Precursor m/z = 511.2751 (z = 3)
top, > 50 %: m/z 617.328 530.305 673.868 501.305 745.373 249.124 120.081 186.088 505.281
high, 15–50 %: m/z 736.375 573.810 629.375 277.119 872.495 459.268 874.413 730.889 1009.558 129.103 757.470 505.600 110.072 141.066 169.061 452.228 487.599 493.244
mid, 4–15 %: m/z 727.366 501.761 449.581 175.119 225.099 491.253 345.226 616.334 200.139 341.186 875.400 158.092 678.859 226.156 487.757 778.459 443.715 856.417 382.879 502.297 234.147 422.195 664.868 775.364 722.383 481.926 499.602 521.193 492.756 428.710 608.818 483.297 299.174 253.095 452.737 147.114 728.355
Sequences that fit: {"ANLSHHDKVANGIR": 0.99}
Mods: none | Calculated monoisotopic mass: 1530.8015 Da | Matched intensity: 57% | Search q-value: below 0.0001 | Source protein: H+-transporting two-sector ATPase, A subunit (MMP0408, Q6M063) | Location: 4-17 | Species: Methanococcus maripaludis | Neutral mass: 1530.803 Da | Order not shown by the fragments: G12-I13
Peaks accounted for: 617.328 = y11++, 530.305 = y5+, 673.868 = y12++, 186.088 = b2+, 505.281 = y9++, 573.810 = y10++, 629.375 = y6+, 872.495 = y8+, 459.268 = y4+, 730.889 = y13++, 1009.558 = y9+, 757.470 = y7+, 505.600 = p-NH3+++, 110.072 = imm H, 169.061 = b2-NH3+, 452.228 = b8++, 487.599 = y13+++, 493.244 = b9-NH3++, 501.761 = b9++, 449.581 = y12+++, 175.119 = y1+, 225.099 = int(SH), 345.226 = y3+, 158.092 = a2+, 443.715 = b8-NH3++, 664.868 = y12-H2O++, 722.383 = y13-NH3++, 492.756 = b9-H2O++, 608.818 = y11-NH3++, 299.174 = b3+, 253.095 = int(HD)
Probably co-isolated: FEEDPKEK (2+, m/z 511.25): 147.114 = y1+, 277.119 = b2+, 501.305 = y4+, 521.193 = b4+, 616.334 = y5+, 745.373 = y6+, 874.413 = y7+

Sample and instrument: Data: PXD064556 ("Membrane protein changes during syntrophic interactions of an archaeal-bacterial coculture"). Species listed for the study: Nitratidesulfovibrio vulgaris str. Hildenborough and Methanococcus maripaludis S2. Recorded for this sample: treatment: monoculture; material: whole cells; medium: CCMA medium, anaerobic, 37 °C; time: stationary phase. The digesting enzyme was trypsin. Instrument = Orbitrap Exploris 480; fragmentation = HCD.